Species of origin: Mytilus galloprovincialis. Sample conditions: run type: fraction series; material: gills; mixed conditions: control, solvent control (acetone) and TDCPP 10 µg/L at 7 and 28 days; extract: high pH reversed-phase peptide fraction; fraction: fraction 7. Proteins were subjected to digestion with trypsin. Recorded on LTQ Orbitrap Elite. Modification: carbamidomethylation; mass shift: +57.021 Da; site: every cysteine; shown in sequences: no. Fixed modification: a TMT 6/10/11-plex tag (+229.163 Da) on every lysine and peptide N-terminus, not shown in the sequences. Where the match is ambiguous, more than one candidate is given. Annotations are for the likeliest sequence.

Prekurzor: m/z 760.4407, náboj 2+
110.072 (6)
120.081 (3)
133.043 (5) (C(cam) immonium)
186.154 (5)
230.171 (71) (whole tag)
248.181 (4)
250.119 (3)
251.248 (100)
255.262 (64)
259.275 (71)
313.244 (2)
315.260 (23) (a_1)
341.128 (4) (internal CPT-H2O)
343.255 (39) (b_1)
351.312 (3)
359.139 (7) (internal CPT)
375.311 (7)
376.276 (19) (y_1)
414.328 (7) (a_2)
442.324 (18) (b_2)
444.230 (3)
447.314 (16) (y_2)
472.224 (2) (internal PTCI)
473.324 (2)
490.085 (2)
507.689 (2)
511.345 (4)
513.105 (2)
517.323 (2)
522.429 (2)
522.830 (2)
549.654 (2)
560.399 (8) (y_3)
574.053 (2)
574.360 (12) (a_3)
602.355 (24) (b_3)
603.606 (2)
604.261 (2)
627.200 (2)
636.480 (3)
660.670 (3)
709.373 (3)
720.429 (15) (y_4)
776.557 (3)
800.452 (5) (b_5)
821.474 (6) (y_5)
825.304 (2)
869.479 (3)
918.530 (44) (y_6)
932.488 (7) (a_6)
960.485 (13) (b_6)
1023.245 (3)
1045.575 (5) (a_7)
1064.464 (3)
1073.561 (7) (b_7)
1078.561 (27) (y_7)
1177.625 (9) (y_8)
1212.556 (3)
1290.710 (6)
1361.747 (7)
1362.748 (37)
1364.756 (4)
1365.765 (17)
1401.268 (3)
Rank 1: LVCPTCIAK - near certain
Modified residues: only the fixed ones | Chemical formula: C61[13C]8H120N14[15N]2O17S2 | Theoretical neutral mass: 1518.8668 Da | Precursor mass error: +0.0 ppm | Intensity explained: 50% | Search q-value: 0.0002